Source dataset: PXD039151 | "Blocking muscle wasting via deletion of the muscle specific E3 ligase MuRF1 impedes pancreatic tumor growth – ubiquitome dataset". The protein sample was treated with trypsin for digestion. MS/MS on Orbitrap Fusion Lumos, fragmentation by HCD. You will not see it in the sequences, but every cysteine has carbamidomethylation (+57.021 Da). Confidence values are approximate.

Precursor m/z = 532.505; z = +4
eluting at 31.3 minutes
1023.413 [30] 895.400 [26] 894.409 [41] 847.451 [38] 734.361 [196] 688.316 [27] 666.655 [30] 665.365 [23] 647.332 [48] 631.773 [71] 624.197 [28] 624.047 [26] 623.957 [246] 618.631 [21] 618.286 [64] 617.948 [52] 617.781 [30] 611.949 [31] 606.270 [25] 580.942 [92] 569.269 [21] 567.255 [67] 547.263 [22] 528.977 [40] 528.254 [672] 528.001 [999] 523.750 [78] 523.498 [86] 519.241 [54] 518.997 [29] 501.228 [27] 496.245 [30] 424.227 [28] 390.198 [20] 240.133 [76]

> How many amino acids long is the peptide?
Peptide length = 17 residues.

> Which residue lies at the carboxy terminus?
Lysine (K)

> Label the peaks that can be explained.
240.133 -> b2-H2O | 390.198 -> y3 | 424.227 -> y7^2 | 496.245 -> b8^2 | 501.228 -> y4-H2O | 519.241 -> y4 | 528.001 -> prec-H2O^4 | 528.254 -> prec-NH3^4 | 547.263 -> y13^3 | 567.255 -> b9-H2O^2 | 580.942 -> y14^3 | 617.948 -> b15^3 | 618.286 -> b15^3 M+1 | 623.957 -> y15^3 | 631.773 -> b10-H2O^2 | 647.332 -> y5 | 666.655 -> y16^3 | 688.316 -> b11-H2O^2 | 734.361 -> y6 | 847.451 -> y7

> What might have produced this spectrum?
EKETARFECEISKENEK - 0.99

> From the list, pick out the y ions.
y3, y4, y5, y6, y7, y13, y14, y15 and y16.

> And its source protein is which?
Titin (Ttn, A2ASS6), residues 14176 to 14192.

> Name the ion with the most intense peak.
The peak at m/z 528.001 is assigned to prec-H2O^4, which represents the whole peptide after loss of water.